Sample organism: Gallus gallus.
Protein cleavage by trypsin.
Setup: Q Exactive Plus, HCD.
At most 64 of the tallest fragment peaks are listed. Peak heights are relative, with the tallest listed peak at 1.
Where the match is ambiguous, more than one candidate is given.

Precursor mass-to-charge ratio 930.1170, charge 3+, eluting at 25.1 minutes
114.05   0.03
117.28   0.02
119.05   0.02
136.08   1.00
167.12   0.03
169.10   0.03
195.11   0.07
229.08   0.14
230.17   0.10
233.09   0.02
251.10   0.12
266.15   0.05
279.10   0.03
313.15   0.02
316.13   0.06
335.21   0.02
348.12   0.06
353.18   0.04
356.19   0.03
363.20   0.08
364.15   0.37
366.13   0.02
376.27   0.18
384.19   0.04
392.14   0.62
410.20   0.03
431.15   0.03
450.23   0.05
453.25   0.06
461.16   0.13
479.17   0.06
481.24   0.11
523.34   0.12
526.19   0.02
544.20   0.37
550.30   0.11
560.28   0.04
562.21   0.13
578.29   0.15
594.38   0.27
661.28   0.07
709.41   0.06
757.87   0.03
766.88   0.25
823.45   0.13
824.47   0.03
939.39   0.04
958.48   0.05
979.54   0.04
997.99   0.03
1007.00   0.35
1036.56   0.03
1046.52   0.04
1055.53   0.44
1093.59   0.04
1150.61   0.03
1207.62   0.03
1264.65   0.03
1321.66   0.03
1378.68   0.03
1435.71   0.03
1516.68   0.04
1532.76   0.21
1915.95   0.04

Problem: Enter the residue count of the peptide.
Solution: Its length is 29 residues.

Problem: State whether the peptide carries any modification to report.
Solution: Yes. To be listed: acetylation on the N-terminus and a TMT 6/10/11-plex tag on K29.

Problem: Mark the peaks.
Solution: 376.27 -> y1 +K[TMT6plex], 523.34 -> y2 +F, 594.38 -> y3 +A, 709.41 -> y4 +D, 823.45 -> y5 +N, 979.54 -> y7 +GV, 1036.56 -> y8 +G, 1093.59 -> y9 +G, 1150.61 -> y10 +G, 1207.62 -> y11 +G, 1264.65 -> y12 +G, 1321.66 -> y13 +G, 1378.68 -> y14 +G, 1435.71 -> y15 +G, 1532.76 -> y16 +P, 766.88 -> y16^2+, 1915.95 -> y21, 958.48 -> y21^2+, 1007.00 -> y22^2+ +P, 1055.53 -> y23^2+ +P, 114.05 -> b1 +[Acetyl]-A, 229.08 -> b2 +D, 392.14 -> b3 +Y, 479.17 -> b4 +S, 453.25 -> y6-NH3^2+, 757.87 -> y16-H2O^2+, 997.99 -> y22-H2O^2+, 1046.52 -> y23-H2O^2+, 461.16 -> b4-H2O, 562.21 -> b5-H2O, 661.28 -> b6-H2O, 364.15 -> a3, 167.12 -> internal PP-CO, 169.10 -> internal PA, 195.11 -> internal PP, 233.09 -> internal YS-H2O, 251.10 -> internal YS, 266.15 -> internal PPA, 279.10 -> internal DY, 313.15 -> internal PASG, 353.18 -> internal PPAS, 363.20 -> internal PPPA, 384.19 -> internal PASGA, 410.20 -> internal PPASG, 450.23 -> internal PPPAS, 481.24 -> internal PPASGA, 136.08 -> imm. Y, 230.17 -> whole tag

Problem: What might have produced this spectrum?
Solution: [Acetyl]-ADYSTVPPPASGAPGGGGGGGGGVNDAFK[TMT6plex], probability 99%

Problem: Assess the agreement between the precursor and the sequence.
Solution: The theoretical m/z is 930.1174, which gives an error of -0.4 ppm.

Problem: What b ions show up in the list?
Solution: b1, b2, b3 and b4.

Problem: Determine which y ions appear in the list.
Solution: y1, y2, y3, y4, y5, y7, y8, y9, y10, y11, y12, y13, y14, y15, y16, y21, y22 and y23.

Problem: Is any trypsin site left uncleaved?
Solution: No missed cleavages.